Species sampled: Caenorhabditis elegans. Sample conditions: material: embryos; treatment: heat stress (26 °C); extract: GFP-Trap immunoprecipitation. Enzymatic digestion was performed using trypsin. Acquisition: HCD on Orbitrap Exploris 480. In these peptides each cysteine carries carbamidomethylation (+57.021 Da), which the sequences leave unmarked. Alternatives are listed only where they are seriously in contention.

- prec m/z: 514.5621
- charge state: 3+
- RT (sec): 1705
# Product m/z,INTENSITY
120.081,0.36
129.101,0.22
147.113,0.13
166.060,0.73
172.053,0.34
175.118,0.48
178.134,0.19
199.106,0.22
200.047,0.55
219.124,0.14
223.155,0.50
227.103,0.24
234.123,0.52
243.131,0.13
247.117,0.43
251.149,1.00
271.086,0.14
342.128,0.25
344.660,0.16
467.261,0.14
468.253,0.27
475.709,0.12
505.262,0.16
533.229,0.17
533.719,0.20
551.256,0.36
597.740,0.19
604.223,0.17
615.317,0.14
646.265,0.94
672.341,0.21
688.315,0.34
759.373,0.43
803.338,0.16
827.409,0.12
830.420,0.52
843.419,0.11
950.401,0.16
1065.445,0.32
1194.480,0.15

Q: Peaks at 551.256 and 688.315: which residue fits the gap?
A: It works out to 137.059, which fits histidine (H) (residue mass 137.059).

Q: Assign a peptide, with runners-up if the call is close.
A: LHPEDFDHFNDR
Confidence in the match: 99%

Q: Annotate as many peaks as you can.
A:
| m/z | ion |
|---|---|
| 175.12 | y1 |
| 551.26 | y4 |
| 688.32 | y5 |
| 344.66 | y5^2+ |
| 803.34 | y6 |
| 950.40 | y7 |
| 475.71 | y7^2+ |
| 1065.45 | y8 |
| 533.23 | y8^2+ |
| 1194.48 | y9 |
| 597.74 | y9^2+ |
| 646.27 | y10^2+ |
| 251.15 | b2 |
| 223.16 | a2 |
| 199.11 | internal PE-CO |
| 227.10 | internal PE |
| 342.13 | internal PED |
| 604.22 | internal PEDFD |
| 120.08 | imm(F) |

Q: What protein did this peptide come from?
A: NADH dehydrogenase [ubiquinone] 1 subunit C2 (nduc-2, Q9BL33), residues 105 to 116.

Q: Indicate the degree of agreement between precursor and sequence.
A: The deviation from the calculated m/z of 514.5638 is -3.3 ppm.

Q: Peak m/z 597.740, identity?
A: Assignment for m/z 597.740: y9^2+, i.e. the last 9 residues (EDFDHFNDR), charge 2+.